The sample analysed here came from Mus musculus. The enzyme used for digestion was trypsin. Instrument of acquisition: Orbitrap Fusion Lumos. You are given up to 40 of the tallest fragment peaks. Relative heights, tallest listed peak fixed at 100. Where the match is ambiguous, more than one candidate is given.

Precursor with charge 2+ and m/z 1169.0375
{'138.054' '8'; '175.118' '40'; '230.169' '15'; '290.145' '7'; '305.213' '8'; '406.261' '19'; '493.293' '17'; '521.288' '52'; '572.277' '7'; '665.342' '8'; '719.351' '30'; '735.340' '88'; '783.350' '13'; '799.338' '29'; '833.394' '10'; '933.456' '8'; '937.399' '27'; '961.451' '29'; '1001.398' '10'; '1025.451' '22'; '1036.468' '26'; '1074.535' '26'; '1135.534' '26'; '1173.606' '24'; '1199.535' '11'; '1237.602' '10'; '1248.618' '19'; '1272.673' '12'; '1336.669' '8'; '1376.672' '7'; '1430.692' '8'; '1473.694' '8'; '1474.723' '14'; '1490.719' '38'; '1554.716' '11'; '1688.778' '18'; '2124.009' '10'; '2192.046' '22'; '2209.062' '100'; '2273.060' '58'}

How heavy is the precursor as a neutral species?
With 1.00728 as the proton mass, (m/z − 1.00728) × 2 = 2336.060 Da.

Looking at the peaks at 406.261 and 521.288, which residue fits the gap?
The distance between the peaks is 115.027, which fits the residue mass of aspartate (D), 115.027.

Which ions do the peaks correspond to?
735.340: y6-64 | 521.288: b2 | 175.118: y1 | 1490.719: y13-64 | 719.351: b4-64 | 961.451: b6-64 | 799.338: y6 | 937.399: y8-64 | 1135.534: y10-64 | 1074.535: b7-64 | 1036.468: y9-64 | 1173.606: b8-64 | 1025.451: b6 | 1248.618: y11-64 | 406.261: b1 | 493.293: a2 | 1474.723: b11-64 | 783.350: b4 | 1272.673: b9-64 | 1199.535: y10 | 1554.716: y13 | 1237.602: b8 | 1001.398: y8 | 833.394: b5-64 | 305.213: tag ion | 1336.669: b9 | 572.277: y5-64 | 290.145: y2 | 1376.672: y12-64

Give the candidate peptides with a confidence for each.
[+304.2071]-TDM[+15.9949]DNQIVVSDYAQM[+15.9949]DR
Reliability: 0.99

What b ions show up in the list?
b1, b2, b4, b6, b8 and b9.

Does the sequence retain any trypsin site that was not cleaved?
None present.

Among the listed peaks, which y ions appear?
y1, y2, y6, y8, y10 and y13.

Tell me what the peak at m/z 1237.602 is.
For m/z 1237.602, the assignment is b8: the first 8 residues (TDMDNQIV), charge 1+.